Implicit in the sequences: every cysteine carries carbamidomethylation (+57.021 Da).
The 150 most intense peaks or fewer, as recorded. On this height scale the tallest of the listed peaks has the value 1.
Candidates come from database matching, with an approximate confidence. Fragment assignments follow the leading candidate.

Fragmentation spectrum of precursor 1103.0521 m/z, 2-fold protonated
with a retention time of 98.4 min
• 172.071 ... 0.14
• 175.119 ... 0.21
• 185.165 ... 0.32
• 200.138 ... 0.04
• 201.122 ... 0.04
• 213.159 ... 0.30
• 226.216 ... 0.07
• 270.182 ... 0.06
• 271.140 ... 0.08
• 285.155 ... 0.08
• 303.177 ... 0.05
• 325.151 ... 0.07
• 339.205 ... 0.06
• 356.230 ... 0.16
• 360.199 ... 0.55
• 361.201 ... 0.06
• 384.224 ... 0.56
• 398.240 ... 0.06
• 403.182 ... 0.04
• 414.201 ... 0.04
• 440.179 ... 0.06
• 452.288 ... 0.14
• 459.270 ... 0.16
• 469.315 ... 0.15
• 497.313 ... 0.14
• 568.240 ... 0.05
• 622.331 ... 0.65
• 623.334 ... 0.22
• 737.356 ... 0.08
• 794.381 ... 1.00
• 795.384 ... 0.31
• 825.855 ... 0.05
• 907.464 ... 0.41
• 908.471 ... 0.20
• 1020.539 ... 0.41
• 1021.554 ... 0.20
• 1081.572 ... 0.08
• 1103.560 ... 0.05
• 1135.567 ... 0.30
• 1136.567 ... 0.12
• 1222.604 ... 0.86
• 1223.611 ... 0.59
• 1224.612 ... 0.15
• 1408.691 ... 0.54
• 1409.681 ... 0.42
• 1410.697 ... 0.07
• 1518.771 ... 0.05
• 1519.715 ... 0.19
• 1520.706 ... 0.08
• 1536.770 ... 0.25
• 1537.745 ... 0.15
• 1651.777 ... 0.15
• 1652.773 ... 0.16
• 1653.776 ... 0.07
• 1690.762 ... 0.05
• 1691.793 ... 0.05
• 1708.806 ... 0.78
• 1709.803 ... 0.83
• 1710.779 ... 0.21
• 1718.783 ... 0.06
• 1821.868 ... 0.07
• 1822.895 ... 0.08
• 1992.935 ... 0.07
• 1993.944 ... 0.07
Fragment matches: y1 = 175.119, y2 = 303.177, y3 = 360.199, y4 = 459.270, y5 = 622.331, y6 = 737.356, y7 = 794.381, y8 = 907.464, y9 = 1020.539, y10 = 1135.567, y11 = 1222.604, y12 = 1408.691, y13 = 1536.770, y14 = 1651.777, y15 = 1708.806, y16 = 1821.868, y18 = 1992.935, b2 = 213.159, b3 = 270.182, b4 = 384.224, b5 = 497.313, y13-17 = 1519.715, y15-18 = 1690.762, y15-17 = 1691.793, a2 = 185.165, a4 = 356.230, a5 = 469.315, int(GN) = 172.071, int(VGN) = 271.140, int(GNI) = 285.155, int(IGDQ) = 414.201, y3 M+1 = 361.201, y5 M+1 = 623.334, y7 M+1 = 795.384, y8 M+1 = 908.471, y10 M+1 = 1136.567, y11 M+1 = 1223.611, y11 M+2 = 1224.612, y13-17 M+1 = 1520.706, y14 M+1 = 1652.773, y14 M+2 = 1653.776, y15 M+1 = 1709.803, y18 M+1 = 1993.944
Possible sequences:
  IVGNIGDQWSDLLGDYVGQR (confident, 99%)
Calculated monoisotopic mass: 2204.0862 Da; Precursor error: +1.6 ppm; Intensity explained: 85%; Bond coverage: 18 of 19; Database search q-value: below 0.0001; From protein: Acid phosphatase (A0A3Q7FTV6); Species: Solanum lycopersicum; Measured neutral mass: 2204.090 Da; Order taken from the database: I1-V2

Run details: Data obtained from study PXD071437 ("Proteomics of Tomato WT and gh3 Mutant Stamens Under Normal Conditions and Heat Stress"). The sample analysed here came from Solanum lycopersicum. Experimental condition: strain: Micro-Tom; material: stamens from 10 mm floral buds. Enzymatic digestion was performed using trypsin. MS instrument: Q Exactive.